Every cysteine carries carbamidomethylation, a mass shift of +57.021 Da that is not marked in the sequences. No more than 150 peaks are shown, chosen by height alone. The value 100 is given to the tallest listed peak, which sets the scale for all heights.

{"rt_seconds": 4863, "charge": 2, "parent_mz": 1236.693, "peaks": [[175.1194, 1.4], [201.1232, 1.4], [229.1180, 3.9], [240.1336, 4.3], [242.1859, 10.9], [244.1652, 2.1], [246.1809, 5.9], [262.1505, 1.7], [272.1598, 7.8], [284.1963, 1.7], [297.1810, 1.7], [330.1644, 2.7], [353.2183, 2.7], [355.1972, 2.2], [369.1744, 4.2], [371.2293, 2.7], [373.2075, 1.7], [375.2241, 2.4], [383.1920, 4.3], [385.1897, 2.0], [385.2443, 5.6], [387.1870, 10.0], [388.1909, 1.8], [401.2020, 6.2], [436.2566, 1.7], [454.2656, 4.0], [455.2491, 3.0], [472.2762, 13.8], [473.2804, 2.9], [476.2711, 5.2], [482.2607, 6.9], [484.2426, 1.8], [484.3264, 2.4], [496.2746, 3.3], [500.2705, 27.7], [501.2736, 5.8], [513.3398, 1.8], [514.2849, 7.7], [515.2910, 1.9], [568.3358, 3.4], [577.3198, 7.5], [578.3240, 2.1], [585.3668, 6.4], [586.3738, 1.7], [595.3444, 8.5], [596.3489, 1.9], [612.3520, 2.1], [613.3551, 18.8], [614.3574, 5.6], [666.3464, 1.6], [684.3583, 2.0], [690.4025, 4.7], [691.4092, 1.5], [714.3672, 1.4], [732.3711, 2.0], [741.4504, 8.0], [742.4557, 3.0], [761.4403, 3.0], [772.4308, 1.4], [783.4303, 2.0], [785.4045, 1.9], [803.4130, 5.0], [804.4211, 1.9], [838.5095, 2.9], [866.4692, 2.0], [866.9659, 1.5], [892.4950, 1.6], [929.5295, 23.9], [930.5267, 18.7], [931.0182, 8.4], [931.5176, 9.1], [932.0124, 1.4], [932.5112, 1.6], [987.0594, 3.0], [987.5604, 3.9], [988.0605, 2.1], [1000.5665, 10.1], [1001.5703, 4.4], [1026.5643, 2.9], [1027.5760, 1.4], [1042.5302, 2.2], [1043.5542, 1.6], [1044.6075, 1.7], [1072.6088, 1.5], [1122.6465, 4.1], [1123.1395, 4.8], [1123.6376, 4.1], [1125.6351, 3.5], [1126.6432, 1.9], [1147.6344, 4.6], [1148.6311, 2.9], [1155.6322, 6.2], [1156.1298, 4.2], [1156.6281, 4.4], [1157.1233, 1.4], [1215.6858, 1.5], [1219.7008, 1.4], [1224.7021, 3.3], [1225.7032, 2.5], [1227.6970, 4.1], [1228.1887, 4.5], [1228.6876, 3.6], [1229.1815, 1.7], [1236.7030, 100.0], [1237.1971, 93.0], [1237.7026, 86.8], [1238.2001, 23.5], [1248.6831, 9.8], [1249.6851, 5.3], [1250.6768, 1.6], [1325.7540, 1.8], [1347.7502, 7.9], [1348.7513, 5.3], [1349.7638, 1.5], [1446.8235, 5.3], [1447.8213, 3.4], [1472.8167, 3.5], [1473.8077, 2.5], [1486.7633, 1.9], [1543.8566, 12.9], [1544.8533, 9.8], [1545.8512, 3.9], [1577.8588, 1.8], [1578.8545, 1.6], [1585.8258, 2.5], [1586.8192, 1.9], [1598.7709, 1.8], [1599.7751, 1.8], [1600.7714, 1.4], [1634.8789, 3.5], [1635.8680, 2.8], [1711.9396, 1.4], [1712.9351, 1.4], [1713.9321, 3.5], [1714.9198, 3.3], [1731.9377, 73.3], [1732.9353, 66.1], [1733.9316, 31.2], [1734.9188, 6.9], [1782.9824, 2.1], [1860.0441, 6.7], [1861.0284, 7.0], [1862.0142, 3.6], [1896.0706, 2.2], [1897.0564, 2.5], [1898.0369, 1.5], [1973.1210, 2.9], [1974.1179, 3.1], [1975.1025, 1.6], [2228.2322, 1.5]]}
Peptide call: VETGILKPGMVVTFAPAALTTEVK
Confidence: 99%
Modifications: none; Formula: C113H190N26O33S; Calculated monoisotopic mass: 2471.3709 Da; Protein match: Elongation factor 1-alpha (100114989, A0A7M7G2S6); Position in protein: 267-290; Species: Nasonia vitripennis; Order not shown by the fragments: V1-E2, P16-A17, V23-K24
Explained peaks:
- 1731.9377: y17
- 1732.9353: y17 13C
- 1733.9316: y17 13C2
- 500.2705: b5
- 929.5295: y9
- 613.3551: b6
- 930.5267: y9 13C
- 472.2762: a5
- 1543.8566: b15
- 242.1859: int. LK
- 1000.5665: y10
- 387.1870: b4
- 1544.8533: b15 13C
- 1248.6831: y12
- 595.3444: b6-H2O
- 741.4504: b7
- 1347.7502: y13
- 272.1598: int. TGI
- 577.3198: y5
- 482.2607: b5-H2O
- 1860.0441: y18
- 401.2020: int. ETGI
- 246.1809: y2
- 501.2736: b5 13C
- 385.2443: int. TGIL
- 614.3574: b6 13C
- 1446.8235: y14
- 1249.6851: y12 13C
- 1348.7513: y13 13C
- 476.2711: y4
- 1123.1395: y22 2+ 13C
- 690.4025: y6
- 1147.6344: y11
- 1228.1887: parent-H2O 2+ 13C
- 1001.5703: y10 13C
- 240.1336: int. APA
- 369.1744: b4-H2O
- 1227.6970: parent-H2O 2+
- 1123.6376: y22 2+ 13C2
- 1122.6465: y22 2+
- 454.2656: int. PAALT
- 1545.8512: b15 13C2
- 229.1180: b2
- 987.5604: y19 2+ 13C
- 1228.6876: parent-H2O 2+ 13C2
- 1634.8789: y16
- 1713.9321: y17-H2O
- 1472.8167: b14
- 1125.6351: b11
- 1447.8213: y14 13C
- 1224.7021: b12
- 1974.1179: y19 13C
- 761.4403: y7
- 987.0594: y19 2+
- 742.4557: b7 13C
- 1148.6311: y11 13C
- 838.5095: b8
- 1026.5643: b10
- 1973.1210: y19
- 473.2804: a5 13C
- 353.2183: int. PAAL
- 330.1644: b3
- 1473.8077: b14 13C
- 1225.7032: b12 13C
- 375.2241: y3
- 1896.0706: b19
- 988.0605: y19 2+ 13C2
- 1782.9824: b18
- 578.3240: y5 13C
- 866.4692: y17 2+
- 385.1897: int. PGMV
- 1126.6432: b11 13C
- 596.3489: b6-H2O 13C
- 388.1909: b4 13C
- 1577.8588: y15
- 1325.7540: b13
- 1229.1815: parent-H2O 2+ 13C3
- 284.1963: int. GIL
- 1578.8545: y15 13C
- 1349.7638: y13 13C2
- 691.4092: y6 13C
- 866.9659: y17 2+ 13C
- 201.1232: a2
- 1711.9396: b17
- 1712.9351: b17 13C
- 1027.5760: b10 13C
- 772.4308: b15 2+

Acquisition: Material from Nasonia vitripennis was analysed. Enzyme used for proteolysis: trypsin. The mass spectrometer was Q Exactive HF.